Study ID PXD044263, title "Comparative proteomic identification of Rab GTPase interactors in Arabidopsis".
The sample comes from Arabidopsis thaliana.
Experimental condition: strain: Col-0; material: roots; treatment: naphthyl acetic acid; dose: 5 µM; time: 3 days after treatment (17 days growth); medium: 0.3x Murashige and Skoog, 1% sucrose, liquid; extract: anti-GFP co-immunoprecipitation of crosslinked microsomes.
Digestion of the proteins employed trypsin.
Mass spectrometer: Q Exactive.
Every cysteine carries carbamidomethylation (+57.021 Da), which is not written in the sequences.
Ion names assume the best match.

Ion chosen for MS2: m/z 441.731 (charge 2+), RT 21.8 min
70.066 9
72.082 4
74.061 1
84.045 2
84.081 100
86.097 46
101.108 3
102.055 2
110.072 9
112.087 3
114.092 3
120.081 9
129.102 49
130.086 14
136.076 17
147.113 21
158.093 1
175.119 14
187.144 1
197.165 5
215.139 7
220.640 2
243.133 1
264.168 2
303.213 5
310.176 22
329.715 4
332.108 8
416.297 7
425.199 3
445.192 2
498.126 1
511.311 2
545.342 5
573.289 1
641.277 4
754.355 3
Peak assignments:
y1 +K	147.113
y2 +Y	310.176
y3 +D	425.199
y5 +TD	641.277
y6 +L	754.355
b5	573.289
y1-H2O	129.102
y1-NH3	130.086
a1	101.108
TDD internal	332.108
LTDD internal	445.192
imm T	74.061
imm K-NH3	84.081
imm L/I	86.097
imm Y	136.076
Call: KLTDDYK
How sure: confident
Modifications: none | Formula: C39H63N9O14 | Theoretical neutral mass: 881.4494 Da | Backbone bonds with an ion: 5 of 6 | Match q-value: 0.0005 | Measured neutral mass: 881.447 Da | Stretches of unproven order: T3-D4